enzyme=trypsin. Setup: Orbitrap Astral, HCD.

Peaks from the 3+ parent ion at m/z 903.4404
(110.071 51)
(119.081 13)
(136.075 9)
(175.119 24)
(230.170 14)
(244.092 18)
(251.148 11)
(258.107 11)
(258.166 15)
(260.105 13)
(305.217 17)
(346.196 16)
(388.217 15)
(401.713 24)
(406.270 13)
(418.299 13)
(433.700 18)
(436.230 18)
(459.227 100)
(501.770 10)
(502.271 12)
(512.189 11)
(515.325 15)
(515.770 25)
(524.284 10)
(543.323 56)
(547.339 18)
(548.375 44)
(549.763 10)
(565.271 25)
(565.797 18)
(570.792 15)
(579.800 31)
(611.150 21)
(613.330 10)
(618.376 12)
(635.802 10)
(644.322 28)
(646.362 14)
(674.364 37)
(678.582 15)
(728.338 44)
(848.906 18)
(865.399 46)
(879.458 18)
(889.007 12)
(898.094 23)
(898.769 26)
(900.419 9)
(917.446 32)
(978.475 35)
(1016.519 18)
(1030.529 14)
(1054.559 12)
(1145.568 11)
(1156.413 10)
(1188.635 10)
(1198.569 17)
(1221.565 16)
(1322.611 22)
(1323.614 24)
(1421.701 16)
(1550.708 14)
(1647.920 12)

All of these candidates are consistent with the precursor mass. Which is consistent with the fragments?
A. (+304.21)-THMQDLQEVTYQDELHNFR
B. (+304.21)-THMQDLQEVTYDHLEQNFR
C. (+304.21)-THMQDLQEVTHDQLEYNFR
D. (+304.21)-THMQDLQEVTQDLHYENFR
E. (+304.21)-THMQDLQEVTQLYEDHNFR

(+304.21)-THMQDLQEVTQDLHYENFR, option D. The b and y ion matches total 16 for A, 16 for B, 17 for C, 20 for D and 16 for E.

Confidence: 0.99
Fragment assignments: b5++ = 459.227, b2 = 543.323, H immonium = 110.071, y6 = 865.399, y5 = 728.338, b3 = 674.364, y7 = 978.475, b5 = 917.446, b7++ = 579.800, b8++ = 644.322, b6++ = 515.770, y4 = 565.271, y1 = 175.119, b4++ = 401.713, y10 iso1 = 1323.614, y10 = 1322.611, int(QD) = 244.092, y3 = 436.230, intact tag = 305.217, y11 = 1421.701, y9 = 1221.565, a2 = 515.325, b7-H2O++ = 570.792, a3 = 646.362, y12 = 1550.708, b6 = 1030.529, b1 = 406.270, int(MQ) = 260.105, int(HMQD) = 512.189, int(QE) = 258.107, int(LH) = 251.148, b8-NH3++ = 635.802, Y immonium = 136.075, b5-NH3 = 900.419